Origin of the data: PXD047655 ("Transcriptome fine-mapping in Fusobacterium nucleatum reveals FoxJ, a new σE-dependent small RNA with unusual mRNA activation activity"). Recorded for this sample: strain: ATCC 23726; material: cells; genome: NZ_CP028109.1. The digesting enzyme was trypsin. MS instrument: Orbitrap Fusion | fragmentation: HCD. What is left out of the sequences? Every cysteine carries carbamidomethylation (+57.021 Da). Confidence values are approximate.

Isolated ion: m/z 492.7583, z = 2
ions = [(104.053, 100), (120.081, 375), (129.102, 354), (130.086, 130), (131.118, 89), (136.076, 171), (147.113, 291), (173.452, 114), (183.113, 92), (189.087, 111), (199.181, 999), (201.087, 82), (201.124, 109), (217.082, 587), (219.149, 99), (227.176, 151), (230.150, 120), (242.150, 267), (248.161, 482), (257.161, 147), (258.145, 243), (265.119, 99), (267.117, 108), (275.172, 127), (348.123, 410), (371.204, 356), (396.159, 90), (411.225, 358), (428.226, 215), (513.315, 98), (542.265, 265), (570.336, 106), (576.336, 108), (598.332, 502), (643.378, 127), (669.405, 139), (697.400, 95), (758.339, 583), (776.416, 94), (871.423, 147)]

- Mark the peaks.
  199.181 a2, 217.082 internal SE, 758.339 y6, 248.161 y2, 348.123 internal SEM, 411.225 y3, 129.102 y1-H2O, 147.113 y1, 542.265 y4, 136.076 Imm-Y, 227.176 b2, 871.423 y7, 130.086 y1-NH3, 230.150 y2-H2O, 189.087 internal SE-CO, 201.124 internal LS, 104.053 Imm-M, 265.119 internal YT, 183.113 internal LS-H2O, 396.159 internal MYT

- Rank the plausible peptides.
  LLSEMYTK
Match confidence: almost certain
Close rivals: -

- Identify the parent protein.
  MORN repeat protein (HMPREF0397_0542, D5RBF7), residues 138 to 145.

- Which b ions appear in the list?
  b2.